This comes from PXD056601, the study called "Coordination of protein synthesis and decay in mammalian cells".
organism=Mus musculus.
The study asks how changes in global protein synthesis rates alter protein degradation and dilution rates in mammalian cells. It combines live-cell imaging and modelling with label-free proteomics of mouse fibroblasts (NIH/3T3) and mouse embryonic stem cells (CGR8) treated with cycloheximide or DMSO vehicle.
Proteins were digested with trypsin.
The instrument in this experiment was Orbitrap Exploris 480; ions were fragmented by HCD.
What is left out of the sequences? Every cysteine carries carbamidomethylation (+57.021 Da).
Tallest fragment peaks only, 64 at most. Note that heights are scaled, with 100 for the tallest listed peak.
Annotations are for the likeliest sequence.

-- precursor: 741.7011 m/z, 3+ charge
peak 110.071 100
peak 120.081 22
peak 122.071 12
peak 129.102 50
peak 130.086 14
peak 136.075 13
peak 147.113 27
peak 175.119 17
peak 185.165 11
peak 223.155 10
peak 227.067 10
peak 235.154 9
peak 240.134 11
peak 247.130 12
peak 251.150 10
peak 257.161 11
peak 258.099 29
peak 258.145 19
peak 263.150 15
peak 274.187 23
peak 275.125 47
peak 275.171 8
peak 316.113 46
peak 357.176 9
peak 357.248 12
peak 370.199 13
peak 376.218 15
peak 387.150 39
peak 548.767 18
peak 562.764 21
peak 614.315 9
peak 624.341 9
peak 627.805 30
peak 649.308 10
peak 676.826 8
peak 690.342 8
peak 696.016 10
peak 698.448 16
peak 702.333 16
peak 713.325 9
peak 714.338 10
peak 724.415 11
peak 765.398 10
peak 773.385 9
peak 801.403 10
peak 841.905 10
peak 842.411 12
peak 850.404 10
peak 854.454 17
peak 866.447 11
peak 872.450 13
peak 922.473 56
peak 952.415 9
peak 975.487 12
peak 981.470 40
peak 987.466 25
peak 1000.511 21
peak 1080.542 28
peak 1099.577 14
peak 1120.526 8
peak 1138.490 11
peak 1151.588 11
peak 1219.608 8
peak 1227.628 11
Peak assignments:
  147.113 y1
  275.171 y2
  376.218 y3
  624.341 y5
  872.450 y7
  1000.511 y8
  1099.577 y9
  696.016 y18 3+
  275.125 b2
  702.333 b6
  801.403 b7
  987.466 b9
  562.764 b10 2+
  129.102 y1-H2O
  130.086 y1-NH3
  257.161 y2-H2O
  258.145 y2-NH3
  1219.608 y10-NH3
  370.199 b3-H2O
  841.905 b15-H2O 2+
  247.130 a2
  357.176 internal-LEN
  110.071 immonium H
  120.081 immonium F
  842.411 b15-H2O 2+ M+1
Possible identities:
* HHLENAVEGHVQTFTFTQK	secure, 99%
Mods: none
Calculated monoisotopic mass: 2222.0869 Da
Protein match: E3 ubiquitin-protein ligase UBR2 (Ubr2, Q6WKZ8)
Protein's organism: Mus musculus
Precursor neutral mass: 2222.081 Da
Order not shown by the fragments: L3-A6, E8-G9, T13-F14, T15-F16